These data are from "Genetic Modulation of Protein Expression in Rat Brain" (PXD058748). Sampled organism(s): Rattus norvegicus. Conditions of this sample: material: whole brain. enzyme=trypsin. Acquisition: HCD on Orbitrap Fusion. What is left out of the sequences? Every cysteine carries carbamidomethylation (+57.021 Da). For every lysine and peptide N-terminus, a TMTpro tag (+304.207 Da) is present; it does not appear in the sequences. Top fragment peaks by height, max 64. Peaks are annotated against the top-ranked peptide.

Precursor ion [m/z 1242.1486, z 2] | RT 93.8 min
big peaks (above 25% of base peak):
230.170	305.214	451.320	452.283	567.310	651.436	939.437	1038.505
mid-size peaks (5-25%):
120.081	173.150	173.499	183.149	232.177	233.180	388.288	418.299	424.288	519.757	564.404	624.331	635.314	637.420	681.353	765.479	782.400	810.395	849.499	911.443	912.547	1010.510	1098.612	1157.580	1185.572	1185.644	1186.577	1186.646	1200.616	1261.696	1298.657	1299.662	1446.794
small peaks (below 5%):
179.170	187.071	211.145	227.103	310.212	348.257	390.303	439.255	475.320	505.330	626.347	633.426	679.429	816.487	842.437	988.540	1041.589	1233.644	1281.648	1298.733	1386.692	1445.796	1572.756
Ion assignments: 120.081 [imm F] | 187.071 [internal GE] | 305.214 [intact tag] | 424.288 [a1] | 451.320 [y1] | 452.283 [b1] | 564.404 [y2] | 567.310 [b2] | 624.331 [b3] | 633.426 [y3-H2O] | 651.436 [y3] | 681.353 [b4] | 765.479 [y4] | 782.400 [a5] | 810.395 [b5] | 911.443 [a6] | 912.547 [y5] | 939.437 [b6] | 1010.510 [a7] | 1038.505 [b7] | 1041.589 [y6] | 1098.612 [y7] | 1157.580 [a8] | 1185.572 [b8] | 1185.644 [y8] | 1186.577 [b8 iso1] | 1186.646 [y8 iso1] | 1233.644 [precursor-NH3^2] | 1298.657 [b9] | 1298.733 [y9] | 1299.662 [b9 iso1] | 1445.796 [y10] | 1446.794 [y10 iso1]
Call: FDGGEEVFLSGEFNSLK (firm)
Modified residues: only the fixed ones
Elemental formula: C101[13C]14H173N21[15N]4O35
Calculated monoisotopic mass: 2482.2877 Da
Precursor mass error: -2.0 ppm
Share of listed intensity explained: 73%
Cleavages seen: 16 of 16
Protein's organism: Rattus norvegicus